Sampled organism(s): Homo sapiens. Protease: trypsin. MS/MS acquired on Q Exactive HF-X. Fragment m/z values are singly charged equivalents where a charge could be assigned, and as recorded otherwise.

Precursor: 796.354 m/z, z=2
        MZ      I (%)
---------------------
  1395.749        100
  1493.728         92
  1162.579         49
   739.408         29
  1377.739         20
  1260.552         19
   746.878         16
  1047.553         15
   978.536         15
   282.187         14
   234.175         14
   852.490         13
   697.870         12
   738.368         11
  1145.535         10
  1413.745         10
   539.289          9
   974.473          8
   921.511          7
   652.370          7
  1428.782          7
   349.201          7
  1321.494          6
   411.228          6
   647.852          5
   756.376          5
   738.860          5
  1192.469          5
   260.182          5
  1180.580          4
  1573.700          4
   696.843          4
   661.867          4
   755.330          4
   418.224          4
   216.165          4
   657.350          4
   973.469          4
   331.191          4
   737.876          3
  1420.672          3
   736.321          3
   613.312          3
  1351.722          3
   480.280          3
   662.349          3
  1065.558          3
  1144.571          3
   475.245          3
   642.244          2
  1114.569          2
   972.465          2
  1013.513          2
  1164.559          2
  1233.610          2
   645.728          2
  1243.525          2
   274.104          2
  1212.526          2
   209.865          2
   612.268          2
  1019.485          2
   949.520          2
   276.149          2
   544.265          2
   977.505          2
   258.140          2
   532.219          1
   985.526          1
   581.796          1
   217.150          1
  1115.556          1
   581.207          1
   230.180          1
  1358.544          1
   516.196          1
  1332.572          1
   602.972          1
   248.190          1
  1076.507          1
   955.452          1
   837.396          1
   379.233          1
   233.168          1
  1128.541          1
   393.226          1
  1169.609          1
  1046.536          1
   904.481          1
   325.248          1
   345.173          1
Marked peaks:
216.165,b2-H2O
217.150,b2-NH3
234.175,b2
282.187,y2
331.191,b3-H2O
349.201,b3
411.228,y3
418.224,b4-H3PO4
475.245,b5-H3PO4
516.196,b4
539.289,y4
642.244,b6-H3PO4
652.370,y5
696.843,y12-H3PO4++
739.408,y6
755.330,b7-H3PO4
852.490,y7
921.511,y8-H3PO4
955.452,b9-H3PO4
978.536,y9-H3PO4
1019.485,y8
1076.507,y9
1145.535,y10-H3PO4
1212.526,b11-H3PO4
1243.525,y10
1260.552,y11-H3PO4
1358.544,y11
Candidate: TK[Label:2H(4)]DS[Phospho]GS[Phospho]ISLQETR[Label:13C(6)]
P(correct): 99%
Other contenders: none close
Molecular formula: C51[13C]6H98[2H]4N18O30P2
Share of listed intensity explained: 29%
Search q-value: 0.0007
Protein match: STE20-like serine/threonine-protein kinase (SLK, Q9H2G2)
Location: 774-786
Organism: Homo sapiens
Order not fixed by the main ion series: T1-K2, T12-R13